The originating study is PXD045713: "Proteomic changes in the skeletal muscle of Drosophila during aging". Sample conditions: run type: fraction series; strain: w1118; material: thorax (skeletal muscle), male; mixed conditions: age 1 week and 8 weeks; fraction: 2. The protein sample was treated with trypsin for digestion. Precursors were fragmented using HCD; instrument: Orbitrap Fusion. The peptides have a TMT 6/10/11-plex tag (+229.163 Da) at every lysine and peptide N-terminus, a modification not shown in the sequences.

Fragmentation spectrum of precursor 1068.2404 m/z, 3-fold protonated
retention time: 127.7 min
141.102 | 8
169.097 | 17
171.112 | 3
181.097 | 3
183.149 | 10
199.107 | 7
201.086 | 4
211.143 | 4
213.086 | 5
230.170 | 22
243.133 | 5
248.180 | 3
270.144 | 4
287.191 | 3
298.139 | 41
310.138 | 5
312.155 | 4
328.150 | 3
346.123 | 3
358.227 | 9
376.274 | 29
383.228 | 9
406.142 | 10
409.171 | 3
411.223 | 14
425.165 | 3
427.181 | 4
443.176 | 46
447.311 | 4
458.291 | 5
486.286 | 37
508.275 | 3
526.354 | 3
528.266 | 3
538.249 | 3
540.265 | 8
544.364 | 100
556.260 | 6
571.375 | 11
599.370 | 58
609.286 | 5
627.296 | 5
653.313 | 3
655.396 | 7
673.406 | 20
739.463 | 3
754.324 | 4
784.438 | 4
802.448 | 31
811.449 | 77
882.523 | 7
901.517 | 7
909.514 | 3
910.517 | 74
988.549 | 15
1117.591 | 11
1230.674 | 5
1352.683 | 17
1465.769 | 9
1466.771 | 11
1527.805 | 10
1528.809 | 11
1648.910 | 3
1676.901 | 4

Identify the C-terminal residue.
K (lysine).

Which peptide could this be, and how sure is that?
GAQLPDVPTEDLPIPAEIESVEEPAK
Conf.: 0.99
Other possibilities: none close

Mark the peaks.
141.102,int PA-CO
169.097,int PA
171.112,int PT-CO
181.097,int PT-H2O
183.149,int LP-CO
199.107,int PT
201.086,int AE
211.143,int LP
213.086,int PD
230.170,intact tag
243.133,int EI
287.191,b1
298.139,int PAE
310.138,int PTE-H2O
312.155,int PDV
328.150,int PTE
346.123,int TED
358.227,b2
376.274,y1
411.223,int IPAE
427.181,int EEPA
443.176,int PTED
447.311,y2
458.291,a3
486.286,b3
508.275,int PIPAE
526.354,y3-H2O
540.265,int PAEIE
544.364,y3
556.260,int PTEDL
571.375,a4
599.370,b4
627.296,int PAEIES
653.313,int PTEDLP
655.396,y4-H2O
673.406,y4
784.438,y5-H2O
802.448,y5
811.449,b6
882.523,a7
901.517,y6
910.517,b7
988.549,y7
1117.591,y8
1230.674,y9
1352.683,b11
1465.769,b12
1466.771,b12 13C
1527.805,y12
1528.809,y12 13C